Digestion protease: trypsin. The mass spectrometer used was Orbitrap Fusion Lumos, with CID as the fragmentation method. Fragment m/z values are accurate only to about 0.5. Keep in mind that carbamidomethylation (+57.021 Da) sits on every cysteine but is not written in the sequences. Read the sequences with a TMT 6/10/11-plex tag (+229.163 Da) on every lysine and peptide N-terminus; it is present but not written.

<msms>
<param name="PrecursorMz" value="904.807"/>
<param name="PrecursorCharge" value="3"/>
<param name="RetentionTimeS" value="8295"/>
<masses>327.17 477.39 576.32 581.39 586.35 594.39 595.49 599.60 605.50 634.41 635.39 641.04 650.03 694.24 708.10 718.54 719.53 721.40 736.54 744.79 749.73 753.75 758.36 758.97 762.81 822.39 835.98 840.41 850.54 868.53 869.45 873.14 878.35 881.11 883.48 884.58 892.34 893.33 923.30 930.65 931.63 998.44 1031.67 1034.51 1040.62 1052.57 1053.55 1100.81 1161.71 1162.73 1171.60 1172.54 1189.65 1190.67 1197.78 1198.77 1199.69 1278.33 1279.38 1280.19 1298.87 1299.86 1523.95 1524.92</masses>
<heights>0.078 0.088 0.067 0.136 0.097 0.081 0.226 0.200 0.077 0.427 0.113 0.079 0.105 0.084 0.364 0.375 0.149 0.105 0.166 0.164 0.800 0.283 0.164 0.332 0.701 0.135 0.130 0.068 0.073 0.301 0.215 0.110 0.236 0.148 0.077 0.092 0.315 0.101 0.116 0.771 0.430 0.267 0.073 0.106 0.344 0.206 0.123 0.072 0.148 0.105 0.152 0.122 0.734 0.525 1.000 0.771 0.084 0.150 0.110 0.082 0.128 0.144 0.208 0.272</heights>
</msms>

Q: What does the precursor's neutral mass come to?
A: By the relation M = (m/z − 1.00728) × 3, M is 2711.399 Da.

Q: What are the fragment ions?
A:
477.39,y(2)
595.49,b(9) 2+
599.60,y(9) 2+
605.50,y(3)
634.41,b(4)
635.39,b(4) isotope
641.04,y(10)-H2O 2+
650.03,y(10) 2+
708.10,b(11) 2+
718.54,y(4)
719.53,y(4) isotope
721.40,b(5)
753.75,y(12)-H2O 2+
758.36,b(12) 2+
762.81,y(12) 2+
840.41,a(6)
850.54,b(6)-H2O
868.53,b(6)
869.45,b(6) isotope
892.34,b(15) 2+
923.30,y(15) 2+
930.65,y(6)
931.63,y(6) isotope
998.44,b(17) 2+
1034.51,b(8)-H2O
1052.57,b(8)
1053.55,b(8) isotope
1100.81,y(8)
1171.60,b(9)-H2O
1172.54,b(9)-H2O isotope
1189.65,b(9)
1190.67,b(9) isotope
1197.78,y(9)
1298.87,y(10)
1523.95,y(12)

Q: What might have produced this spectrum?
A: SAMDSFPSHPQTPGLPDLQTK (confident)

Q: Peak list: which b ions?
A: b4, b5, b6, b8, b9, b11, b12, b15 and b17.